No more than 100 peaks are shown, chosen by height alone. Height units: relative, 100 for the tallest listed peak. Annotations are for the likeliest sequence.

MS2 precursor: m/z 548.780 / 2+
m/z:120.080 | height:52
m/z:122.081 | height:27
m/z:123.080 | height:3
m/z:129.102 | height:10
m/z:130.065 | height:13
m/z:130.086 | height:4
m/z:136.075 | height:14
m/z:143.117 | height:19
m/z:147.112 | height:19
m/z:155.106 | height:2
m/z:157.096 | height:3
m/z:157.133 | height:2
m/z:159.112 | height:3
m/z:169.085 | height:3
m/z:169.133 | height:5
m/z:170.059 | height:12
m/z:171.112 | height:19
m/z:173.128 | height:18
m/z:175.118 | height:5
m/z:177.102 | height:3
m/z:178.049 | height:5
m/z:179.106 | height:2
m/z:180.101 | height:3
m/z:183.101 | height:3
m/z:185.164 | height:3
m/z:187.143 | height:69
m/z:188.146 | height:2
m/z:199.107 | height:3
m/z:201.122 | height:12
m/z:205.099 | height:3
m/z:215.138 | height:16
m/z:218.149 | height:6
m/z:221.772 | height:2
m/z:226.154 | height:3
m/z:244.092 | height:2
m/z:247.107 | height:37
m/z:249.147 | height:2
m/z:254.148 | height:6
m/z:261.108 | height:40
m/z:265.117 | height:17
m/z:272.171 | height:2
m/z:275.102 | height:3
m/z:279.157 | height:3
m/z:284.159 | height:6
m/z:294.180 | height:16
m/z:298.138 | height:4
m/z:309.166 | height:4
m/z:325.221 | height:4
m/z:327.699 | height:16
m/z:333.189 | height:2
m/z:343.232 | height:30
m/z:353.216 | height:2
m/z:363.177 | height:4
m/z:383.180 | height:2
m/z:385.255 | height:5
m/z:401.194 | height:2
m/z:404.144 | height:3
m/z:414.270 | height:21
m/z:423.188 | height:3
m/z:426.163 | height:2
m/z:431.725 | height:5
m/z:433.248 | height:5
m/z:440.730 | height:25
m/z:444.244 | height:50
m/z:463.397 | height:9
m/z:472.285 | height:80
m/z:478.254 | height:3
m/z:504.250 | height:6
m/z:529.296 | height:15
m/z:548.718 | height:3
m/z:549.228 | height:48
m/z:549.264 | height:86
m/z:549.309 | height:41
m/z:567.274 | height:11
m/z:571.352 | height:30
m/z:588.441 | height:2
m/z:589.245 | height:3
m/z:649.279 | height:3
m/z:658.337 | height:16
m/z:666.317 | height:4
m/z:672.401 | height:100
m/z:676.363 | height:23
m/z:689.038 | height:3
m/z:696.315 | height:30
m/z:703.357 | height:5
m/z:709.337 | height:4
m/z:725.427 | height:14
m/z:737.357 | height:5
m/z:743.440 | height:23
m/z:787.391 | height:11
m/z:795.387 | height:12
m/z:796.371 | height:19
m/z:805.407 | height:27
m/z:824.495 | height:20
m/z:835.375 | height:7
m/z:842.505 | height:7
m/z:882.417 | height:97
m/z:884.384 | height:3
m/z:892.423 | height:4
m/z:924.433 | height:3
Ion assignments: 147.112 is y(1), 294.180 is y(2), 567.274 is y(5), 696.315 is y(6), 795.387 is y(7), 882.417 is y(8), 215.138 is b(2), 129.102 is y(1)-18, 130.086 is y(1)-17, 284.159 is b(3)-18, 187.143 is a(2), 120.080 is imm(F), 188.146 is a(2) M+1
Top hit: TLSVETGDFK (almost certain, 99%)
Formula: C48H77N11O18
Calculated mass: 1095.5448 Da
Bonds covered: 6 of 9
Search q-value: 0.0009
Neutral mass: 1095.545 Da
Residues whose order the peaks leave open: T1-L2, T6-D8

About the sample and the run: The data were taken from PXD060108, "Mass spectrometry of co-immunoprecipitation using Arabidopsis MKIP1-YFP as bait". Material from Arabidopsis thaliana was analysed. Sample details: strain: Col-0; extract: anti-YFP co-immunoprecipitate. The digest was prepared with trypsin. The peptides were measured on Q Exactive. Note that fragments of known charge are reported as if singly charged.